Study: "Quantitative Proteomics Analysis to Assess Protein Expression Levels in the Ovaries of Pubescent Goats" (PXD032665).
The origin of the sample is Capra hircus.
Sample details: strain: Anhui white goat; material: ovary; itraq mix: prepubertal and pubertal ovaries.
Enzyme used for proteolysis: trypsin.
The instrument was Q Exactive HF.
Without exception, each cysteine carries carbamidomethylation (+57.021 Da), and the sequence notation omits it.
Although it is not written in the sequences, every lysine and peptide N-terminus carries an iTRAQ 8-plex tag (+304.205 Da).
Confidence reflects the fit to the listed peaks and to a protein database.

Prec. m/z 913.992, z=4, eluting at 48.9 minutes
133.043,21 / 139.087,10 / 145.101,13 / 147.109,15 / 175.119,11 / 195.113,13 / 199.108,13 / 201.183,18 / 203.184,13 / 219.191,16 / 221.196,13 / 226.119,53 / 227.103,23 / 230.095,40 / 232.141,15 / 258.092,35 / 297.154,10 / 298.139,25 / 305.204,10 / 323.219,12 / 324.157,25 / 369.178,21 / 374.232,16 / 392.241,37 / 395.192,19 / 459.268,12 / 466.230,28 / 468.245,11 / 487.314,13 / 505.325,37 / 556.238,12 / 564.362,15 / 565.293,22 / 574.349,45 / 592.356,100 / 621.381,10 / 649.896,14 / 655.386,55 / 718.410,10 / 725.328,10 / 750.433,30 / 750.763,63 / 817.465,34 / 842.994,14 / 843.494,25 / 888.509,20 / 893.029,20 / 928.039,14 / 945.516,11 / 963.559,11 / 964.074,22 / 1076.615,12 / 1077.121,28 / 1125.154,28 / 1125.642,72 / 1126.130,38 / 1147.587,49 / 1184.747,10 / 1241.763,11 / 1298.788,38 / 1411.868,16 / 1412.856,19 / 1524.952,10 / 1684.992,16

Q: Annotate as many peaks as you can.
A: 175.12 -> y1 +R, 232.14 -> y2 +G, 459.27 -> y4 +NL, 655.39 -> y6 +PV, 1184.75 -> y8 +PK, 1241.76 -> y9 +G, 621.38 -> y9^2, 1298.79 -> y10 +G, 649.90 -> y10^2, 1411.87 -> y11 +L, 1524.95 -> y12 +L, 1684.99 -> y13 +C, 842.99 -> y13^2, 928.04 -> y15^2 +AV, 963.56 -> y16^2 +A, 1076.62 -> y18^2 +PE, 1125.15 -> y19^2 +P, 750.43 -> y19^3, 392.24 -> b1 +S, 505.33 -> b2 +L, 592.36 -> b3 +S, 817.47 -> b5 +PQ, 888.51 -> b6 +A, 945.52 -> b7 +G, 1147.59 -> b9 +SD, 487.31 -> b2-18, 574.35 -> b3-18, 564.36 -> a3, 195.11 -> int. PP, 199.11 -> int. PE-28, 226.12 -> int. PQ, 227.10 -> int. PE, 230.10 -> int. PC-28, 258.09 -> int. PC, 297.15 -> int. PQA, 298.14 -> int. PEA, 324.16 -> int. PPE, 369.18 -> int. PEAA, 395.19 -> int. PPEA, 466.23 -> int. PPEAA, 468.25 -> int. PEAAV, 556.24 -> int. PQAGSD, 133.04 -> imm. C(cam), 750.76 -> y19^3+i, 843.49 -> y13^2+i, 1077.12 -> y18^2+i

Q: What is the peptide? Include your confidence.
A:
  SLSPQAGSDPCPPEAAVCLLGGPKPVNLGR [99%]

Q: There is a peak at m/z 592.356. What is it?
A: That peak, m/z 592.356, is b3: the first 3 residues (SLS), charge 1+.

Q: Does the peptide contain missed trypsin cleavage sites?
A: There are none.

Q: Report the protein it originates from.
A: Cation-independent mannose-6-phosphate receptor (IGF2R, A0A452E644), residues 1418 to 1447.

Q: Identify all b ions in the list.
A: b1, b2, b3, b5, b6, b7 and b9.